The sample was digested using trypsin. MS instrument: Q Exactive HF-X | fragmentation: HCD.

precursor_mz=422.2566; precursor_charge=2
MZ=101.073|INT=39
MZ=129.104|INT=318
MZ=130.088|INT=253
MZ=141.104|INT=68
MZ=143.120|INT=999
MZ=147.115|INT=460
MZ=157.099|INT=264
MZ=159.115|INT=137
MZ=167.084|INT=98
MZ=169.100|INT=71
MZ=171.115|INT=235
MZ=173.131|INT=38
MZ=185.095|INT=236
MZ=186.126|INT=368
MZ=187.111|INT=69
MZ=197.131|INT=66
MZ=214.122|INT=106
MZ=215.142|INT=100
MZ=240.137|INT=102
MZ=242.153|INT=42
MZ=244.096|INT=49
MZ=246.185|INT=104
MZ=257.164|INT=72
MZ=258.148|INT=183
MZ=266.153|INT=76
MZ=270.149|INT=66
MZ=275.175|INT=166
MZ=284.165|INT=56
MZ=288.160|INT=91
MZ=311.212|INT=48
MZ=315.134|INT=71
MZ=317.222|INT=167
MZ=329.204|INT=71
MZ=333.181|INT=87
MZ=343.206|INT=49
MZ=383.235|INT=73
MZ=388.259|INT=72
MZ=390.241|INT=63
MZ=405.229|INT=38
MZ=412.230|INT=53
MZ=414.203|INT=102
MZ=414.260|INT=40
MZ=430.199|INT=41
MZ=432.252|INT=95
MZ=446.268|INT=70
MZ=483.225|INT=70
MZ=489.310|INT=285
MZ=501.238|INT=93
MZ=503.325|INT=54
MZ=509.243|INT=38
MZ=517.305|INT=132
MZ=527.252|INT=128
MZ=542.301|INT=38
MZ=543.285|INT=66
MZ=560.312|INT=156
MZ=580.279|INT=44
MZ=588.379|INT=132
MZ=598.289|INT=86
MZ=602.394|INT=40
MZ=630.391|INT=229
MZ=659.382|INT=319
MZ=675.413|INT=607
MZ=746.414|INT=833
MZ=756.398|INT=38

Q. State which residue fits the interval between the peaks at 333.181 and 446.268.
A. Gap of 113.087 observed, consistent with residue mass 113.084 for leucine or isoleucine (L/I).

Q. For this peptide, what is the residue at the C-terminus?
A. That is lysine (K).

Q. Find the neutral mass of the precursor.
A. 842.499 Da, calculated as (m/z − 1.00728) × 2.

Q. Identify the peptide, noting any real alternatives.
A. NVIALGEK
Assignment confidence: near certain, 99%

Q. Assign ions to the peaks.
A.
- 147.115: y1
- 186.126: a2
- 129.104: y1-H2O
- 130.088: y1-NH3
- 630.391: y6
- 258.148: y2-H2O
- 517.305: y5
- 214.122: b2
- 333.181: y3
- 446.268: y4